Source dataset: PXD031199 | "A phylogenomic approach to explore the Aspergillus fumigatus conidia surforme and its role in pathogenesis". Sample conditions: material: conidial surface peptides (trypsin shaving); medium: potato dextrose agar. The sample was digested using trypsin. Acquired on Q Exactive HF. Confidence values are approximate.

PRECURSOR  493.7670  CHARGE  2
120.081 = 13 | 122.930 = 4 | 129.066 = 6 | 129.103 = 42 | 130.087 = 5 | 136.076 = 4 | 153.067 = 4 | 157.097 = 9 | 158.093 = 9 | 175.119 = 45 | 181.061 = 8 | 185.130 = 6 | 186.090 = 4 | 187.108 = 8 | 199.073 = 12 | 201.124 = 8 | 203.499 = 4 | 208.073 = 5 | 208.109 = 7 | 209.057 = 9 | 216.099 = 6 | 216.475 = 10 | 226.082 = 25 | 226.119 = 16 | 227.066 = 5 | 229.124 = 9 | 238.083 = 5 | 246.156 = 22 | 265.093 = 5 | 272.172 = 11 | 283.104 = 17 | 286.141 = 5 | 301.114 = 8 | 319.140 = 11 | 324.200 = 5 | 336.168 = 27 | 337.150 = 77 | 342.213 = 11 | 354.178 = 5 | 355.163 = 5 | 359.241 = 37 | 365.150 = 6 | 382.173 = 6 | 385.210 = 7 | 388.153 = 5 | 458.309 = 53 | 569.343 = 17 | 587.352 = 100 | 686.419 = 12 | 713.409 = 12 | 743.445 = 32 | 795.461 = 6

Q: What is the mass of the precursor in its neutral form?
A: In daltons, 985.519, from (m/z − 1.00728) × 2.

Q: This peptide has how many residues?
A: A total of 9 residues.

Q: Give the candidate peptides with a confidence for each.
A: ENGVEVIAR
ID confidence: secure

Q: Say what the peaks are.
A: 129.103 [int GV-CO], 157.097 [int GV], 158.093 [y1-NH3], 175.119 [y1], 185.130 [int IA], 216.099 [a2], 226.082 [b2-H2O], 227.066 [b2-NH3], 246.156 [y2], 283.104 [b3-H2O], 286.141 [int GVE], 301.114 [b3], 342.213 [y3-NH3], 359.241 [y3], 382.173 [b4-H2O], 385.210 [int GVEV], 458.309 [y4], 569.343 [y5-H2O], 587.352 [y5], 686.419 [y6], 743.445 [y7]

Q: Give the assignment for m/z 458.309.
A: At m/z 458.309 the ion is y4, which denotes the last 4 residues (VIAR), charge 1+.

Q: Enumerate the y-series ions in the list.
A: y1, y2, y3, y4, y5, y6 and y7.

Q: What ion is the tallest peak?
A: The ion y5 gives the peak at m/z 587.352; it corresponds to the last 5 residues (EVIAR), charge 1+.

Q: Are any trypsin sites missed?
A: Missed cleavages: none.